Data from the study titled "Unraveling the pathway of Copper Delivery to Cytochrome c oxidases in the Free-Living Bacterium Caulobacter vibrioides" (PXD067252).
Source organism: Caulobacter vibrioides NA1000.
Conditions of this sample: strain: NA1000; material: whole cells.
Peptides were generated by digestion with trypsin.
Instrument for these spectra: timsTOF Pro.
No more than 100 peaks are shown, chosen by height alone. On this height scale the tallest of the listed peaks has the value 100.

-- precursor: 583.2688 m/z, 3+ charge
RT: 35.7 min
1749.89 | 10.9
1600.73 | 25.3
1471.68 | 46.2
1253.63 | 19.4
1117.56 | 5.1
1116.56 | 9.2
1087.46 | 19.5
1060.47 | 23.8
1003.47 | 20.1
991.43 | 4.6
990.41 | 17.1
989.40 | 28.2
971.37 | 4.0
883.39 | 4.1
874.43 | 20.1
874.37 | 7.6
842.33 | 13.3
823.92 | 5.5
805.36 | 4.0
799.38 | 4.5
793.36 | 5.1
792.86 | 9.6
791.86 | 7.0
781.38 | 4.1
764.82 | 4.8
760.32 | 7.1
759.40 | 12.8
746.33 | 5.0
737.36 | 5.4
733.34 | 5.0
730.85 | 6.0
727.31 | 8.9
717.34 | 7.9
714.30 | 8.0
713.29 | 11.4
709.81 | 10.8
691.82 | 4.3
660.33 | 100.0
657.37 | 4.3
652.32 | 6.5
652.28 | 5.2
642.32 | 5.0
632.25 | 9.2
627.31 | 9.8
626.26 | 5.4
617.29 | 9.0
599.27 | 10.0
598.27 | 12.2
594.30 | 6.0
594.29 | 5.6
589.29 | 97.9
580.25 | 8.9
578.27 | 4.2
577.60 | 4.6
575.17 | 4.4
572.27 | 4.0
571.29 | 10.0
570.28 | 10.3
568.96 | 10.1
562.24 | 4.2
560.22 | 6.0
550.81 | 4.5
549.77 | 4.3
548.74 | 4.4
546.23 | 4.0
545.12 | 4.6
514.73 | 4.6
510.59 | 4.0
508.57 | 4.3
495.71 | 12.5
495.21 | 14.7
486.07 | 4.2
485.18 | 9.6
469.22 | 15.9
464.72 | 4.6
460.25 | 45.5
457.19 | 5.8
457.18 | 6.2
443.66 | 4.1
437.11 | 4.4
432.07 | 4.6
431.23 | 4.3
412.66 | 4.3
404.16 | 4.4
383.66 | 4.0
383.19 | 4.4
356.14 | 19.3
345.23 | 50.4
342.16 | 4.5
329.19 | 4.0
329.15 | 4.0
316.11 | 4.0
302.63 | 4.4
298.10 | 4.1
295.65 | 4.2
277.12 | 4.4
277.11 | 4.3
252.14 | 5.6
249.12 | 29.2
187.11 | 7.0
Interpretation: FESMHLEDVAEDAVR
Match confidence: 99%
Formula: C74H114N20O27S
Monoisotopic mass: 1746.7883 Da
Explained intensity: 59%
Cleavages seen: 11 of 14
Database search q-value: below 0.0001
Residues whose order the peaks leave open: S3-M4, A13-R15
Assigned peaks: 660.33: y6, 589.29: y5, 345.23: y3, 1471.68: y13, 460.25: y4, 249.12: a2, 989.40: b8, 1600.73: y14, 874.43: y8, 1003.47: y9, 1253.63: y11, 990.41: b8 isotope, 469.22: int SMHL, 495.21: b8^2, 759.40: y7, 495.71: b8^2 isotope, 627.31: y11^2, 485.18: int ESMH, 632.25: b5, 1116.56: y10, 580.25: b10^2, 874.37: b7, 791.86: y14-H2O^2, 1117.56: y10 isotope, 642.32: y6-H2O, 577.60: p-NH3^3, 277.12: b2, 549.77: y10-H2O^2, 572.27: y5-NH3, 316.11: int AED